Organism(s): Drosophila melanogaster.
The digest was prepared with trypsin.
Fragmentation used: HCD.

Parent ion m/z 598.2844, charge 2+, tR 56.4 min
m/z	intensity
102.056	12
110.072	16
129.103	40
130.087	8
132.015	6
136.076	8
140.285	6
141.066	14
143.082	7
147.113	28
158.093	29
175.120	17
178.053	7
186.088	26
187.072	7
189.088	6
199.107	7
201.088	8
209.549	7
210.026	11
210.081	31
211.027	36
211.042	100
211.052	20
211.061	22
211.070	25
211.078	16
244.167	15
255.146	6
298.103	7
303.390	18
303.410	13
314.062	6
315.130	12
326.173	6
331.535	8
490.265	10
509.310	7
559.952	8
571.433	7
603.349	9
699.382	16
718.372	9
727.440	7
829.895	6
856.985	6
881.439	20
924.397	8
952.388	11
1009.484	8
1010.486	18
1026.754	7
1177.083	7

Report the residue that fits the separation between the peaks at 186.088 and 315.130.
The interval measures 129.042 and matches glutamate (E), residue mass 129.043.

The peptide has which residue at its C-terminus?
Lysine (K)

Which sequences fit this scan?
NAEYDINQTK (99%)

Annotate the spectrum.
129.103 → y1-H2O
158.093 → a2
147.113 → y1
186.088 → b2
881.439 → y7
1010.486 → y8
102.056 → imm(E)
315.130 → b3
490.265 → y4
718.372 → y6
603.349 → y5
136.076 → imm(Y)
130.087 → y1-NH3
298.103 → b3-NH3

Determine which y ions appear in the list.
y1, y4, y5, y6, y7 and y8.

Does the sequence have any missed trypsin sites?
No site was missed.

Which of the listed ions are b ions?
b2 and b3.

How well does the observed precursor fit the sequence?
Computed m/z 598.2831, giving +2.1 ppm error.